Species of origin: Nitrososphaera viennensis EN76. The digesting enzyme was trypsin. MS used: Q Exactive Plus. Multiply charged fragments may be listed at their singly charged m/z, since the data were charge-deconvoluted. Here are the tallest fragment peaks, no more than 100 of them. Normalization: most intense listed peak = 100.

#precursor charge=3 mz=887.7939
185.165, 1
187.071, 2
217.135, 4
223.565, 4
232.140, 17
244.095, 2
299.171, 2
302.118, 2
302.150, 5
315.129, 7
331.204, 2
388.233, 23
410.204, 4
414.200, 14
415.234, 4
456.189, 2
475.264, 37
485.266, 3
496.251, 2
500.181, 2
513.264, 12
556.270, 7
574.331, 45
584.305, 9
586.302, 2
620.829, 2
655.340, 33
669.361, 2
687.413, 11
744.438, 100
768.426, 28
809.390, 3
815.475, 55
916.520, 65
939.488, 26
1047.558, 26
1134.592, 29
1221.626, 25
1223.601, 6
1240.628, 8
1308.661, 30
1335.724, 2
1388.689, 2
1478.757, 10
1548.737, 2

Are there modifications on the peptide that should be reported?
Nope.

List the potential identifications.
VGEQVAAIGNPFGLSSSMTAGIVSGVGR [confident]

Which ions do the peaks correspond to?
int. GE (187.071); y2 (232.140); int. QVA (299.171); int. PFG (302.150); int. GEQ (315.129); y3 (331.204); y4 (388.233); b4 (414.200); int. PFGL (415.234); y5 (475.264); b5 (513.264); y6 (574.331); b6 (584.305); b7 (655.340); y7 (687.413); y8 (744.438); b8 (768.426); y9 (815.475); y10 (916.520); b10 (939.488); y11 (1047.558); y12 (1134.592); y13 (1221.626); b13-NH3 (1223.601); b13 (1240.628); y14 (1308.661); y16 (1478.757)

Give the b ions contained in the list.
b4, b5, b6, b7, b8, b10 and b13.